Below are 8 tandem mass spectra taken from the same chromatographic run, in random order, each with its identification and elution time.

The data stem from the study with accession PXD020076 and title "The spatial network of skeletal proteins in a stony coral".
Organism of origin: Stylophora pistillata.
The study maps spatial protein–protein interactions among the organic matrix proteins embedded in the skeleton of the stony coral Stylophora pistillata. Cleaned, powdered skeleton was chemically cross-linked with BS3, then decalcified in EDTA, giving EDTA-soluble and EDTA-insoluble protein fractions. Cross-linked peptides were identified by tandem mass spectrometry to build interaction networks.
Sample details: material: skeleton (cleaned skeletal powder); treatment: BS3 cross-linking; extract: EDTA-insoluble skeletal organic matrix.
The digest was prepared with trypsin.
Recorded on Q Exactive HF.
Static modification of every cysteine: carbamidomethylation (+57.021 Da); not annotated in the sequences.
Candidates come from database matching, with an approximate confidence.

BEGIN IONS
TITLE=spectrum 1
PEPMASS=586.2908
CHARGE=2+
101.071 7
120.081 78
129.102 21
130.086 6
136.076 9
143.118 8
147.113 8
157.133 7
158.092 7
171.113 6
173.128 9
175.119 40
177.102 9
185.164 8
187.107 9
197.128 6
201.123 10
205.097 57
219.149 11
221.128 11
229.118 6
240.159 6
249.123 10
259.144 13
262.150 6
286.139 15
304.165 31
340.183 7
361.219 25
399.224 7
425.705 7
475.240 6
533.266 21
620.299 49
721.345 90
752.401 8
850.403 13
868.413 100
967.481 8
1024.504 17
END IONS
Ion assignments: 175.119 = y1 +R; 262.150 = y2 +S; 361.219 = y3 +V; 533.266 = y5 +GD; 620.299 = y6 +S; 721.345 = y7 +T; 868.413 = y8 +F; 967.481 = y9 +V; 1024.504 = y10 +G; 205.097 = b2 +FG; 304.165 = b3 +V; 158.092 = y1-NH3; 850.403 = y8-H2O; 425.705 = y8-H2O²⁺; 475.240 = y9-H2O²⁺; 177.102 = a2; 187.107 = internal-VS; 221.128 = internal-FT-CO; 249.123 = internal-FT; 120.081 = Imm-F
Possible peptides: {"FGVFTSGDVSR": 0.99}
RT (min): 64.5

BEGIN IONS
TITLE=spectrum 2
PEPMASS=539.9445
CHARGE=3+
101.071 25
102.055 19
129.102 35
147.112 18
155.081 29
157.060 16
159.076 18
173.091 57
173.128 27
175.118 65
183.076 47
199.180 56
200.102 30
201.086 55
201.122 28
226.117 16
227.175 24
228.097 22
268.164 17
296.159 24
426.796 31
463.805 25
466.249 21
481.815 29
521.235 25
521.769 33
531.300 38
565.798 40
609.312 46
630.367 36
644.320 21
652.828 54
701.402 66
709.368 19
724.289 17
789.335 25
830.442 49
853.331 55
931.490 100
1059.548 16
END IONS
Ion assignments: 175.118 = y1 +R; 531.300 = y4 +NNK; 630.367 = y5 +V; 701.402 = y6 +A; 830.442 = y7 +E; 931.490 = y8 +T; 466.249 = y8²⁺; 1059.548 = y9 +Q; 565.798 = y10²⁺ +A; 609.312 = y11²⁺ +S; 652.828 = y12²⁺ +S; 709.368 = y13²⁺ +L; 201.086 = b2 +EA; 521.769 = y9-NH3²⁺; 644.320 = y12-NH3²⁺; 183.076 = b2-H2O; 296.159 = b3-H2O; 102.055 = a1; 173.091 = a2; 159.076 = internal-SA; 173.128 = internal-LS-CO; 200.102 = internal-AQ; 201.122 = internal-LS; 101.071 = Imm-Q
Possible peptides: {"EALSSAQTEAVNNKR": 0.99}
RT (min): 30.4

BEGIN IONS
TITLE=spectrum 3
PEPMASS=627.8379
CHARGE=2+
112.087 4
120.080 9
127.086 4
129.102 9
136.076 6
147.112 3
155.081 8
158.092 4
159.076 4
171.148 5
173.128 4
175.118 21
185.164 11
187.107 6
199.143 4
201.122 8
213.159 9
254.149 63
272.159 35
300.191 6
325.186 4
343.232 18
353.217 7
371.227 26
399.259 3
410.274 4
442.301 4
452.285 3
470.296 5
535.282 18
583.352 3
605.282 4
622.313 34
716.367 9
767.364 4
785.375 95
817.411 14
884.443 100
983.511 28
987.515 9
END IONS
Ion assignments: 175.118 = y1 +R; 535.282 = y5; 622.313 = y6 +S; 785.375 = y7 +Y; 884.443 = y8 +V; 983.511 = y9 +V; 159.076 = b2 +AS; 272.159 = b3 +L; 371.227 = b4 +V; 470.296 = b5 +V; 158.092 = y1-NH3; 605.282 = y6-NH3; 767.364 = y7-H2O; 254.149 = b3-H2O; 353.217 = b4-H2O; 452.285 = b5-H2O; 343.232 = a4; 442.301 = a5; 171.148 = internal-VV-CO; 173.128 = internal-SL-CO; 185.164 = internal-LV-CO; 199.143 = internal-VV; 201.122 = internal-SL; 213.159 = internal-LV; 300.191 = internal-SLV; 399.259 = internal-SLVV; 112.087 = Imm-R-NH3; 136.076 = Imm-Y
Possible peptides: {"ASLVVYSGTTTR": 0.99}
RT (min): 50.2

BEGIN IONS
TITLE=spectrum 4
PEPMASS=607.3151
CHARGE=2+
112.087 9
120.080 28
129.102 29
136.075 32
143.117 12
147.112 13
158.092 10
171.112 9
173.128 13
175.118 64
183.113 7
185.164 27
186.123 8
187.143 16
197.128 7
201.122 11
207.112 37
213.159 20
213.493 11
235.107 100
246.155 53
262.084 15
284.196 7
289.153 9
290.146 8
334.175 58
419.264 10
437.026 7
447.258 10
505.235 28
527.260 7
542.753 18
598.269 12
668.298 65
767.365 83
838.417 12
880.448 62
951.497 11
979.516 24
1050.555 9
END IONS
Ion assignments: 175.118 = y1 +R; 246.155 = y2 +A; 505.235 = y5 +GSD; 668.298 = y6 +Y; 767.365 = y7 +V; 880.448 = y8 +I; 979.516 = y9 +V; 1050.555 = y10 +A; 235.107 = b2 +YA; 334.175 = b3 +V; 447.258 = b4 +I; 158.092 = y1-NH3; 207.112 = a2; 419.264 = a4; 143.117 = internal-AV-CO; 171.112 = internal-AV; 185.164 = internal-VI-CO; 213.159 = internal-VI; 284.196 = internal-AVI; 112.087 = Imm-R-NH3; 136.075 = Imm-Y
Possible peptides: {"YAVIVYGSDAR": 0.99}
RT (min): 55.9

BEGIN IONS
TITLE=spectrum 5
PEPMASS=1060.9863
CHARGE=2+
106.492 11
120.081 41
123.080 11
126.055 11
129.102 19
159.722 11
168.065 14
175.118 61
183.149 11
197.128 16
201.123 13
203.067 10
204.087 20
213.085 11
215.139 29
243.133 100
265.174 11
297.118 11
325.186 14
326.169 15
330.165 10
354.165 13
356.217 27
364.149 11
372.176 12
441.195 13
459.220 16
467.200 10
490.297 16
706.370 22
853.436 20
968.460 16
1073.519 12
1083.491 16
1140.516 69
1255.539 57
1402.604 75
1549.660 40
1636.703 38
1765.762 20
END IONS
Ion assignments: 175.118 = y1 +R; 490.297 = y4 +TLT; 706.370 = y6 +SE; 853.436 = y7 +F; 968.460 = y8 +D; 1083.491 = y9 +D; 1140.516 = y10 +G; 1255.539 = y11 +D; 1402.604 = y12 +F; 1549.660 = y13 +F; 1636.703 = y14 +S; 1765.762 = y15 +E; 243.133 = b2 +IE; 356.217 = b3 +I; 215.139 = a2; 330.165 = internal-IES; 354.165 = internal-EIE-H2O; 364.149 = internal-ESF; 372.176 = internal-EIE; 120.081 = Imm-F
Possible peptides: {"IEIESFFDGDDFSETLTR": 0.99}
RT (min): 105.3

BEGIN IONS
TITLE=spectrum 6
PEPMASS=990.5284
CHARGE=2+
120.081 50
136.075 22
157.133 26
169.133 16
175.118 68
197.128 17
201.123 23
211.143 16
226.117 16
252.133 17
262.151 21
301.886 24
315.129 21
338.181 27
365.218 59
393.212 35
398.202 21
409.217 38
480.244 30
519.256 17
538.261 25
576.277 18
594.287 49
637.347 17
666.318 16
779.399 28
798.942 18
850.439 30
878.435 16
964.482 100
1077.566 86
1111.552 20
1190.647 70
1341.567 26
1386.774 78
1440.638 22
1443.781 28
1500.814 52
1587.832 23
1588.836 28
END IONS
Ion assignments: 175.118 = y1 +R; 338.181 = y2 +Y; 409.217 = y3 +A; 538.261 = y4 +E; 666.318 = y5 +Q; 779.399 = y6 +L; 850.439 = y7 +A; 964.482 = y8 +N; 1077.566 = y9 +I; 1190.647 = y10 +L; 1386.774 = y12 +PV; 1443.781 = y13 +G; 1500.814 = y14 +G; 1587.832 = y15 +S; 393.212 = b4; 480.244 = b5 +S; 594.287 = b7 +GG; 519.256 = b6-H2O; 576.277 = b7-H2O; 252.133 = a3; 365.218 = a4; 169.133 = internal-PV-CO; 197.128 = internal-PV; 201.123 = internal-LS; 136.075 = Imm-Y; 1588.836 = y15 13C
Possible peptides: {"[Gln->pyro-Glu]-QPALSGGPVLINALQEAYR": 0.99}
RT (min): 109.1

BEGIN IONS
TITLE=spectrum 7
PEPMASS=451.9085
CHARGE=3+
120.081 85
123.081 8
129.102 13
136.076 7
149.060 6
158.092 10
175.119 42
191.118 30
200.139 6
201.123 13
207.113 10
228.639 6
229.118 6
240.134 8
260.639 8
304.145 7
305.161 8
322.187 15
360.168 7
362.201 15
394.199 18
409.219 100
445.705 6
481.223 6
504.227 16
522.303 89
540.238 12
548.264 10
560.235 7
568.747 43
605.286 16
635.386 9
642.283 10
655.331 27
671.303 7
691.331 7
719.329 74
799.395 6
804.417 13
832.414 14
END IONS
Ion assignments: 175.119 = y1 +R; 322.187 = y2 +F; 409.219 = y3 +S; 522.303 = y4 +L; 635.386 = y5 +I; 304.145 = b2 +M[Oxidation]R; 548.264 = b4 +PF; 605.286 = b5 +G; 719.329 = b6 +N; 360.168 = b6²⁺; 832.414 = b7 +I; 158.092 = y1-NH3; 305.161 = y2-NH3; 655.331 = b6-CH4SO; 691.331 = a6; 804.417 = a7; 201.123 = internal-LS; 120.081 = Imm-F
Possible peptides: {"M[Oxidation]RPFGNILSFR": 0.99}
RT (min): 86.6

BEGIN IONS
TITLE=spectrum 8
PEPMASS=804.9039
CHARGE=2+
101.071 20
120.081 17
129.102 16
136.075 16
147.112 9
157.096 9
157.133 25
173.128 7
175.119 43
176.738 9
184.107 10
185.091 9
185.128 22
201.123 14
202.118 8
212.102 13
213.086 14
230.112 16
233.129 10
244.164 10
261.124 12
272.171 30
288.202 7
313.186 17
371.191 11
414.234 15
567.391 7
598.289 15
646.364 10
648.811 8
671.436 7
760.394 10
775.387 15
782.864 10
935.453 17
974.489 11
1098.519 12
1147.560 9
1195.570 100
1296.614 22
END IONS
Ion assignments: 175.119 = y1 +R; 272.171 = y2 +P; 646.364 = y5 +QFV; 935.453 = y8 +SSD; 1098.519 = y9 +Y; 1195.570 = y10 +P; 598.289 = y10²⁺; 1296.614 = y11 +T; 648.811 = y11²⁺; 185.128 = b2 +AL; 313.186 = b3 +Q; 414.234 = b4 +T; 157.133 = a2; 202.118 = internal-QT-CO; 212.102 = internal-QT-H2O; 230.112 = internal-QT; 233.129 = internal-PY-CO; 261.124 = internal-PY; 101.071 = Imm-Q; 120.081 = Imm-F; 136.075 = Imm-Y
Possible peptides: {"ALQTPYSSDQFVPR": 0.99}
RT (min): 70.9